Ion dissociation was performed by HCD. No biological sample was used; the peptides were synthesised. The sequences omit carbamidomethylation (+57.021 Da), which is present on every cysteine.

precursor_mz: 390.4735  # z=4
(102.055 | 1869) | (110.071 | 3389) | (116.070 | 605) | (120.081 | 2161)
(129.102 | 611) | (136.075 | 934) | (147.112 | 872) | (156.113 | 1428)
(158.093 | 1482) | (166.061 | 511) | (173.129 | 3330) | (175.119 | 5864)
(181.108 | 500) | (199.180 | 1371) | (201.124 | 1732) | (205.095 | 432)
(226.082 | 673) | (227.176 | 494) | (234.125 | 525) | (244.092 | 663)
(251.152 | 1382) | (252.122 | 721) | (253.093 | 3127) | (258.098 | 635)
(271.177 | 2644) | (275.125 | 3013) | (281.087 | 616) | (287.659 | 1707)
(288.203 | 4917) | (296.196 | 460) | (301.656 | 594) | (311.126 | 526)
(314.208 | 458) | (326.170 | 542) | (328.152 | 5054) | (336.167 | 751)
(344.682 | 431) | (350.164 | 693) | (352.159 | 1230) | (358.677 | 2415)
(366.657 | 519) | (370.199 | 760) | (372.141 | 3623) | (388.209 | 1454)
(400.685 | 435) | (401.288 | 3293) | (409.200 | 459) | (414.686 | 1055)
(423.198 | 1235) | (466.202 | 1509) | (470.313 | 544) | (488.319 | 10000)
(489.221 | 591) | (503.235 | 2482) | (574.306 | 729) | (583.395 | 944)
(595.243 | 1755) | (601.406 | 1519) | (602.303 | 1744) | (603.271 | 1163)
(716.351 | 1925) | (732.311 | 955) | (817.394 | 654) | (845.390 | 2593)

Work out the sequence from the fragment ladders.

Converting the precursor at m/z 390.4735 (4+) to neutral mass gives 1557.865 Da.

y ladder from the C-terminus, baseline water + proton = 19.018:
y1 175.119: +156.101 = R
y2 288.203: +113.084 = L/I
y3 401.288: +113.085 = L/I
y4 488.319: +87.031 = S
y5 601.406: +113.087 = L/I
Gap from the last y ion to MH+: 957.47 = an unassigned stretch

Series: b; read from: N-terminus; start: a proton (1.007):
b2 251.152: +250.145 = perhaps H + L/I (order unknown)
b3 388.209: +137.057 = H
b4 503.235: +115.026 = D
b5 602.303: +99.068 = V
b6 716.351: +114.048 = N
b7 845.390: +129.039 = E

The complement of y 601.406 lies 113.08 from b 845.390: L/I

So far the sequence reads [250.145 Da]HDVNELLSLLR, with masses in place of the unread parts. L stands for leucine or isoleucine, which have the same mass.

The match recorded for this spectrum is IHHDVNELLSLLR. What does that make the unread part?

250.145: IH, 250.143 by calculation
Whole peptide: calculated 1557.863 Da, measured 1557.865.

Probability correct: 0.99
Fragment assignments: {"102.055": "imm E", "110.071": "imm H", "158.093": "y1-NH3", "173.129": "int. LS-CO", "175.119": "y1", "199.180": "int. LL-CO", "201.124": "int. LS", "226.082": "int. NE-H2O", "227.176": "int. LL", "244.092": "int. NE", "251.152": "b2", "252.122": "b4++", "253.093": "int. HD", "271.177": "y2-NH3", "275.125": "int. HH", "288.203": "y2", "296.196": "int. LLS-H2O", "301.656": "b5++", "314.208": "int. LLS", "350.164": "b6-NH3++", "352.159": "int. HDV", "358.677": "b6++", "370.199": "b3-H2O", "388.209": "b3", "401.288": "y3", "414.686": "b7-NH3++", "423.198": "b7++", "466.202": "int. HDVN", "470.313": "y4-H2O", "488.319": "y4", "489.221": "int. HHDV", "503.235": "b4", "574.306": "a5", "583.395": "y5-H2O", "601.406": "y5", "602.303": "b5", "716.351": "b6", "817.394": "a7", "845.390": "b7"}